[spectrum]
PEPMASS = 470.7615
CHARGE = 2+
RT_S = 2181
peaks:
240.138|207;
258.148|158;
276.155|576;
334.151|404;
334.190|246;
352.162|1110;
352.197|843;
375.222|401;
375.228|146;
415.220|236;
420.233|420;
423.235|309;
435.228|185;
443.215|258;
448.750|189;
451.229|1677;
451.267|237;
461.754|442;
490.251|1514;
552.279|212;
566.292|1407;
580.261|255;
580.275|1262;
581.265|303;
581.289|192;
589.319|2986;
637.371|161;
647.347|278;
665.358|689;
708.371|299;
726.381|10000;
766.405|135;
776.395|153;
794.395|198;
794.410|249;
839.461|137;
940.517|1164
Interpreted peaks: [(258.148, "y2-H2O"), (276.155, "y2"), (334.190, "b3-H2O"), (352.162, "internal-HVD"), (352.197, "b3"), (375.222, "y3"), (420.233, "y7++"), (443.215, "internal-VDVE"), (451.229, "internal-HVDV"), (451.267, "b4"), (461.754, "prec-H2O++"), (490.251, "y4"), (566.292, "b5"), (589.319, "y5"), (647.347, "b6-H2O"), (665.358, "b6"), (708.371, "y6-H2O"), (726.381, "y6"), (766.405, "a7"), (776.395, "b7-H2O"), (794.410, "b7"), (839.461, "y7")]
Match: TIHVDVEK
Match probability: 99%
PTMs: none | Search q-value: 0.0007 | Source protein: Uncharacterized protein (A0A6M4B9T0) | Position in protein: 308-315 | Precursor neutral mass: 939.508 Da | Peptide ends: one end was not made by the enzyme

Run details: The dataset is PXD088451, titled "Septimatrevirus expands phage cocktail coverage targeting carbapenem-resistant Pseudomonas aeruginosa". Proteins extracted in SDT buffer at 95°C, FASP digestion with trypsin, peptides extracted with formic acid/acetonitrile into PEG-preloaded vials; nanoLC (RSLC, 2-column, 108 min) DDA on timsTOF HT. Enzymatic digestion was performed using trypsin. Note that the instrument was timsTOF HT.